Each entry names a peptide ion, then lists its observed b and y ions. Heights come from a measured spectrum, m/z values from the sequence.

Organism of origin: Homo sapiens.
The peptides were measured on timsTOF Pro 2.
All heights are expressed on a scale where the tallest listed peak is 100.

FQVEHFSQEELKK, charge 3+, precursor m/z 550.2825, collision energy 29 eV
275.208 65 y2
517.334 52 y4
573.301 58 y9(2+)
637.822 61 y10(2+)
641.304 50 b5
646.377 31 y5
687.357 100 y11(2+)
751.386 55 y12(2+)
788.373 34 b6
861.468 39 y7
875.405 11 b7
1003.463 27 b8
1008.536 60 y8

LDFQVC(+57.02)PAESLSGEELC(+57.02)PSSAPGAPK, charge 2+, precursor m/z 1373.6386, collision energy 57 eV
504.245 70 b4
603.314 80 b5
931.434 100 b8
971.461 77 y10
1060.477 64 b9

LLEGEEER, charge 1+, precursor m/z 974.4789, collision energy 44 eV
304.162 91 y2
433.204 62 y3
562.247 100 y4
619.268 49 y5
748.311 55 y6
800.367 56 b7
861.395 55 y7

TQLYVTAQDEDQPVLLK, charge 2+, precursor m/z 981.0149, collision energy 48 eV
343.198 100 b3
373.281 83 y3
472.349 89 y4
506.261 69 b4
569.402 78 y5
605.329 62 b5
697.461 41 y6
706.377 54 b6
777.414 92 b7
812.488 52 y7
941.530 24 y8
1056.557 93 y9
1184.616 32 y10
1255.653 28 y11
1356.701 63 y12
1392.628 29 b12
1455.769 42 y13
1618.832 73 y14

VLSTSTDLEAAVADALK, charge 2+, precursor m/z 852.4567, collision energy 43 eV
213.160 84 b2
331.234 59 y3
446.261 40 y4
517.298 68 y5
616.366 18 y6
687.404 53 y7
704.346 100 b7
758.441 53 y8
887.483 95 y9
1000.567 46 y10
1115.594 29 y11
1216.642 33 y12
1303.674 70 y13

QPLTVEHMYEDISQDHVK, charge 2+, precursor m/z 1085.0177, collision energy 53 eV
383.240 64 y3
713.358 100 y6
805.420 46 b7
826.442 93 y7
1070.511 15 y9
1343.594 39 b11

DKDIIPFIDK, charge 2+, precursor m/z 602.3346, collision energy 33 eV
244.129 18 b2
262.140 18 y2
359.156 29 b3
375.224 39 y3
472.240 31 b4
522.292 16 y4
585.324 13 b5
619.345 100 y5
682.377 14 b6
732.429 20 y6
829.445 15 b7
845.513 13 y7
942.529 11 b8
960.540 26 y8

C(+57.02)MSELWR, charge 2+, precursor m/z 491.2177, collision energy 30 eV
361.198 9 y2
379.110 61 b3
474.282 49 y3
603.325 35 y4
690.357 100 y5
821.397 37 y6

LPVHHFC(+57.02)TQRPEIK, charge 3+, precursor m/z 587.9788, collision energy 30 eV
447.271 46 b4
496.742 28 b8(2+)
589.803 54 y9(2+)
658.332 100 y10(2+)
687.348 99 b11(2+)
726.862 54 y11(2+)
731.399 60 b6
751.870 87 b12(2+)
776.396 44 y12(2+)
824.922 66 y13(2+)
1031.530 37 y8
1315.658 46 y10

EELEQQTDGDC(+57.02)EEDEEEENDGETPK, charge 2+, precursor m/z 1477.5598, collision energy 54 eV
372.177 100 b3
474.256 67 y4
531.277 71 y5
629.278 74 b5
646.304 74 y6
757.336 37 b6
760.347 52 y7
858.384 74 b7
889.390 72 y8
973.411 30 b8
1018.432 24 y9
1147.475 26 y10
1305.490 55 b11

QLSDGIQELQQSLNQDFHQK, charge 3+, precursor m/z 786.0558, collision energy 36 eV
412.230 33 y3
501.230 100 b5
515.259 64 y8(2+)
559.299 68 y4
614.314 49 b6
674.326 37 y5
686.834 89 y11(2+)
742.373 64 b7
743.376 89 y12(2+)
802.384 98 y6
807.897 66 y13(2+)
871.416 94 b8
871.926 77 y14(2+)
916.427 69 y7
928.469 49 y15(2+)
956.979 62 y16(2+)
984.500 54 b9
1014.493 53 y17(2+)
1058.009 70 y18(2+)
1116.543 42 y9
1244.602 50 y10
1372.660 34 y11

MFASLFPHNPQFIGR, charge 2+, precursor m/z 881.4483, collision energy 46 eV
345.224 72 y3
350.153 57 b3
437.185 79 b4
492.293 65 y4
550.269 48 b5
620.352 19 y5
697.338 32 b6
717.404 96 y6
831.447 53 y7
931.449 6 b8
968.506 45 y8
1045.492 74 b9
1065.559 100 y9
1142.545 12 b10
1212.627 22 y10
1270.604 30 b11

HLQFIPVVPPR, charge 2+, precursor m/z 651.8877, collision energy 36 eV
369.224 45 y3
379.209 53 b3
468.293 23 y4
526.277 53 b4
639.361 45 b5
664.414 44 y6
777.498 79 y7
924.567 100 y8
934.551 60 b8
1052.625 53 y9
1165.709 26 y10